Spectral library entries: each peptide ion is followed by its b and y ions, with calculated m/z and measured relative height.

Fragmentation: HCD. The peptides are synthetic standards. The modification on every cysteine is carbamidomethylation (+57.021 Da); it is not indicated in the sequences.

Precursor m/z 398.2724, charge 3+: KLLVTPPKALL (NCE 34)
	132.102;45.12 = y1
	242.186;11.79 = b2
	245.186;5.00 = y2
	271.189;2.06 = y5^2
	278.197;1.95 = b5^2
	319.715;47.22 = y6^2
	355.270;41.60 = b3
	444.318;16.16 = y4
	454.339;82.23 = b4
	474.816;2.17 = b9^2
	541.371;92.97 = y5
	555.386;27.12 = b5
	638.424;100.00 = y6
	652.439;1.53 = b6

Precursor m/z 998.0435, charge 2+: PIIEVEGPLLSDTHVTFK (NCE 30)
	147.113;5.24 = y1
	211.144;87.89 = b2
	294.181;8.24 = y2
	324.228;38.31 = b3
	395.229;23.51 = y3
	453.271;100.00 = b4
	494.297;7.91 = y4
	552.339;36.69 = b5
	629.346;3.11 = y11^2
	631.356;8.74 = y5
	657.856;4.69 = y12^2
	681.382;28.03 = b6
	722.378;5.69 = y13^2
	732.404;20.63 = y6
	738.403;16.69 = b7
	751.398;10.56 = b14^2
	771.912;3.74 = y14^2
	800.933;2.60 = b15^2
	835.456;3.16 = b8
	836.433;6.57 = y15^2
	847.431;8.47 = y7
	851.457;5.22 = b16^2
	892.975;13.59 = y16^2
	934.463;31.30 = y8
	948.540;6.77 = b9
	949.517;2.61 = y17^2
	1047.547;12.52 = y9
	1160.631;3.23 = y10
	1257.684;45.24 = y11
	1314.705;75.78 = y12
	1443.748;52.78 = y13
	1501.790;5.60 = b14
	1542.816;25.51 = y14
	1600.858;4.85 = b15
	1671.859;17.60 = y15
	1784.943;6.99 = y16

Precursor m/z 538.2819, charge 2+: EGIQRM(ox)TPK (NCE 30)
	147.113;21.64 = y1
	187.071;11.30 = b2
	244.166;100.00 = y2
	345.213;5.65 = y3
	388.708;5.56 = y6^2
	416.703;3.52 = b7^2
	445.250;5.97 = y7^2
	473.761;50.54 = y8^2
	584.315;10.11 = b5
	648.350;4.70 = y5
	731.350;4.03 = b6
	776.408;11.44 = y6
	832.398;51.07 = b7

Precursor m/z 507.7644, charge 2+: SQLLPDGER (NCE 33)
	175.119;7.66 = y1
	216.098;86.28 = b2
	287.135;5.35 = y5^2
	304.162;0.43 = y2
	329.182;38.87 = b3
	343.677;0.50 = y6^2
	361.183;34.25 = y3
	442.266;1.47 = b4
	476.210;3.14 = y4
	573.263;100.00 = y5
	686.347;33.47 = y6
	799.431;50.93 = y7

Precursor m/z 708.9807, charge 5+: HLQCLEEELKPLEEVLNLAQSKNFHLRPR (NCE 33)
	175.119;10.05 = y1
	251.150;26.71 = b2
	272.172;10.07 = y2
	326.665;2.82 = b5^2
	379.209;6.41 = b3
	391.187;3.30 = b6^2
	413.246;2.07 = y6^2
	428.242;2.38 = y10^3
	451.921;13.05 = y11^3
	470.267;3.34 = y7^2
	489.616;9.20 = y12^3
	520.229;1.80 = b8^2
	527.630;7.76 = y13^3
	534.315;10.51 = y8^2
	539.240;10.49 = b4
	565.325;8.40 = y14^3
	577.831;27.78 = y9^2
	598.348;8.34 = y15^3
	641.860;52.93 = y10^2
	652.324;11.68 = b5
	677.379;100.00 = y11^2
	684.376;2.98 = y17^3
	689.345;3.27 = b11^2
	730.049;2.89 = b18^3
	733.921;34.52 = y12^2
	745.887;4.69 = b12^2
	754.422;17.32 = y19^3
	781.366;11.71 = b6
	790.942;65.87 = y13^2
	797.120;4.49 = y20^3
	810.409;7.21 = b13^2
	825.484;3.26 = y6
	847.484;23.28 = y14^2
	874.930;25.83 = b14^2
	897.018;4.33 = y15^2
	910.409;10.66 = b7
	924.464;21.19 = b15^2
	961.540;6.74 = y16^2
	981.006;5.98 = b16^2
	1026.061;13.82 = y17^2
	1038.027;8.76 = b17^2
	1038.541;9.52 = b26^3
	1039.451;11.10 = b8
	1082.603;3.55 = y18^2
	1131.129;6.08 = y19^2
	1152.535;20.94 = b9
	1280.630;4.19 = b10

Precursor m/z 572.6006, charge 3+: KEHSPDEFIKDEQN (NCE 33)
	133.061;100.00 = y1
	198.106;0.73 = b3^2
	241.622;3.15 = b4^2
	258.145;4.99 = b2
	261.119;4.09 = y2
	290.148;2.77 = b5^2
	347.661;43.21 = b6^2
	373.688;1.07 = y6^2
	395.204;17.05 = b3
	412.183;37.38 = b7^2
	482.236;21.89 = b4
	485.717;34.13 = b8^2
	542.259;10.57 = b9^2
	579.289;1.12 = b5
	606.306;2.34 = b10^2
	633.284;19.84 = y5
	663.820;10.80 = b11^2
	694.315;11.36 = b6
	728.341;11.31 = b12^2
	746.368;13.10 = y6
	792.370;5.51 = b13^2
	823.358;15.41 = b7
	893.436;3.42 = y7
	970.427;14.05 = b8
	1022.479;1.09 = y8
	1083.510;9.47 = b9

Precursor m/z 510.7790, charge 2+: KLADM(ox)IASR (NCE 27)
	175.119;8.57 = y1
	242.186;21.17 = b2
	262.151;5.23 = y2
	297.157;0.65 = y5^2
	313.223;6.59 = b3
	333.188;10.15 = y3
	354.671;0.64 = y6^2
	390.189;2.01 = y7^2
	428.250;29.01 = b4
	446.272;8.76 = y4
	446.731;8.59 = y8^2
	575.286;1.73 = b5
	593.308;37.29 = y5
	688.370;3.31 = b6
	708.334;22.08 = y6
	759.407;3.46 = b7
	779.372;100.00 = y7
	846.439;2.47 = b8
	892.456;61.48 = y8

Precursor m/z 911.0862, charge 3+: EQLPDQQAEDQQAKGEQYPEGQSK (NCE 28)
	147.113;0.94 = y1
	234.145;3.75 = y2
	258.108;79.79 = b2
	323.164;1.25 = y6^2
	362.203;1.04 = y3
	371.193;20.69 = b3
	419.225;9.33 = y4
	548.267;1.37 = y5
	625.804;5.18 = y11^2
	645.320;31.18 = y6
	661.323;3.52 = y12^2
	711.331;2.69 = b6
	725.352;1.20 = y13^2
	789.381;4.98 = y14^2
	805.376;0.50 = b14^2
	808.384;8.75 = y7
	839.389;1.32 = b7
	846.895;6.58 = y15^2
	898.408;0.62 = b16^2
	911.416;16.17 = y16^2
	936.442;4.39 = y8
	946.935;19.45 = y17^2
	1010.964;9.89 = y18^2
	1039.469;0.76 = b9
	1065.485;2.84 = y9
	1074.993;7.80 = y19^2
	1122.506;11.96 = y10
	1132.507;8.09 = y20^2
	1154.496;0.58 = b10
	1181.033;100.00 = y21^2
	1237.575;12.72 = y22^2
	1250.601;3.20 = y11
	1321.638;2.49 = y12
	1449.697;0.79 = y13
	1577.755;1.34 = y14
	1692.782;0.59 = y15
	1821.825;0.74 = y16
	1892.862;0.56 = y17

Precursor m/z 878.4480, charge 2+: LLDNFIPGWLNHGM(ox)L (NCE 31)
	227.175;8.43 = b2
	342.202;6.01 = b3
	456.245;5.34 = b4
	473.218;18.54 = y4
	520.753;3.23 = y9^2
	587.261;11.86 = y5
	603.314;32.98 = b5
	700.345;8.72 = y6
	716.398;5.23 = b6
	886.424;2.80 = y7
	943.445;5.92 = y8
	1040.498;100.00 = y9
	1153.582;10.36 = y10
	1300.651;2.23 = y11
	1414.694;1.34 = y12
	1529.721;1.28 = y13

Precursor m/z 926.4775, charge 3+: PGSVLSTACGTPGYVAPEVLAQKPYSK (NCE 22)
	155.081;5.55 = b2
	234.145;9.09 = y2
	242.114;9.88 = b3
	341.182;34.79 = b4
	454.266;50.20 = b5
	467.771;5.17 = y8^2
	494.261;30.10 = y4
	541.298;22.71 = b6
	622.356;7.82 = y5
	630.353;100.00 = y11^2
	642.346;10.13 = b7
	665.872;44.92 = y12^2
	713.383;21.70 = b8
	750.414;13.09 = y6
	821.452;22.73 = y7
	873.413;22.44 = b9
	873.975;67.87 = y16^2
	924.499;9.67 = y17^2
	934.536;16.05 = y8
	953.009;26.90 = y18^2
	1031.483;42.11 = b11
	1033.025;48.44 = y19^2
	1068.543;35.40 = y20^2
	1119.067;30.03 = y21^2
	1162.583;53.08 = y22^2
	1185.557;9.29 = b13
	1219.125;30.93 = y23^2
	1259.699;71.14 = y11
	1330.737;18.92 = y12
	1348.620;11.80 = b14
	1447.689;10.67 = b15
	1518.726;23.78 = b16

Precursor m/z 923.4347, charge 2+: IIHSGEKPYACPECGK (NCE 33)
	204.134;11.72 = y2
	227.175;5.55 = b2
	364.165;59.96 = y3
	364.234;75.39 = b3
	451.266;24.08 = b4
	493.208;7.21 = y4
	508.288;5.70 = b5
	590.260;100.00 = y5
	637.330;30.08 = b6
	741.856;12.44 = b13^2
	750.291;29.76 = y6
	765.425;32.98 = b7
	810.351;88.82 = y14^2
	821.328;19.15 = y7
	866.893;16.98 = y15^2
	984.391;5.82 = y8
	1081.444;75.10 = y9
	1096.579;7.03 = b10
	1209.539;19.53 = y10
	1256.609;26.86 = b11
	1395.603;17.81 = y12
	1482.635;41.06 = y13